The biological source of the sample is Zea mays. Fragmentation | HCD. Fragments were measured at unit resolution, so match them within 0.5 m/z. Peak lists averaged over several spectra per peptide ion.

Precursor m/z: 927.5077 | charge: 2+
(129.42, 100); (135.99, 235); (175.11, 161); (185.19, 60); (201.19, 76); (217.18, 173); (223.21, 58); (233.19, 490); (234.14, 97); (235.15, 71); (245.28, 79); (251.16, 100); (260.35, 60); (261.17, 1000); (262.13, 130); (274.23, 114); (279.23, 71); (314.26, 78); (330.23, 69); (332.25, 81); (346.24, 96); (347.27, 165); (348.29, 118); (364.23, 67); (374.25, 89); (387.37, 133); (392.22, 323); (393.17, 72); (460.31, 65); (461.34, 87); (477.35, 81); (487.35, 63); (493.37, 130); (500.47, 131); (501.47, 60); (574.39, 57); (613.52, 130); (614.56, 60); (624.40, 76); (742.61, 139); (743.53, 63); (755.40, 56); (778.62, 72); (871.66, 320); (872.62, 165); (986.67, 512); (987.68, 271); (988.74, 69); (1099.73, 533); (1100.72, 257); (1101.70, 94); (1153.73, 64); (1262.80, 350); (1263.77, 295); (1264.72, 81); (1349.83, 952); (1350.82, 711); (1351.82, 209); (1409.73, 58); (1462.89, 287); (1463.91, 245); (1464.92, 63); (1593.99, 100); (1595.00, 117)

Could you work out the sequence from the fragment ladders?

The precursor ion at m/z 927.5077 carries charge 2+, so its neutral mass is 1853.001 Da.

Beginning at water plus a proton (19.018), read the y ions from the C-terminus:
y1 175.11: +156.09 = R
y2 274.23: +99.12 = V
y3 387.37: +113.14 = L/I
y4 500.47: +113.10 = L/I
y5 613.52: +113.05 = L/I
y6 742.61: +129.09 = E
y7 871.66: +129.05 = E
y8 986.67: +115.01 = D
y9 1099.73: +113.06 = L/I
y10 1262.80: +163.07 = Y
y11 1349.83: +87.03 = S
y12 1462.89: +113.06 = L/I
y13 1593.99: +131.10 = M
Between the last y ion and the whole peptide (MH+): 260.02 = a gap that fits E + M, or F + L/I, or L/I + M(+15.99), or P + Y (order open)

b series (read from the N-terminus; start 1.007, a proton):
b2 261.17: +260.16 = a gap that fits E + M, or F + L/I, or L/I + M(+15.99), or P + Y (order open)
b3 392.22: +131.05 = M
b? 755.40: +363.18 = a stretch of undetermined residues

Combined: <260.16>MLSYLDEELLLVR. These steps give only the mass of each gap. L is written for L/I.

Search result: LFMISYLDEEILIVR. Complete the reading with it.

Gap 260.16 -> LF (260.152)
The peptide's calculated mass is 1853.001 Da.

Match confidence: 0.99
Explained peaks: 175.11 y1, 233.19 a2, 261.17 b2, 274.23 y2, 364.23 a3, 374.25 b3-H2O, 387.37 y3, 392.22 b3, 393.17 b3 iso1, 477.35 a4, 487.35 b4-H2O, 500.47 y4, 574.39 b5-H2O, 613.52 y5, 614.56 y5 iso1, 742.61 y6, 743.53 y6 iso1, 755.40 b6, 871.66 y7, 872.62 y7 iso1, 986.67 y8, 987.68 y8 iso1, 1099.73 y9, 1100.72 y9 iso1, 1262.80 y10, 1263.77 y10 iso1, 1349.83 y11, 1350.82 y11 iso1, 1462.89 y12, 1463.91 y12 iso1, 1593.99 y13, 1595.00 y13 iso1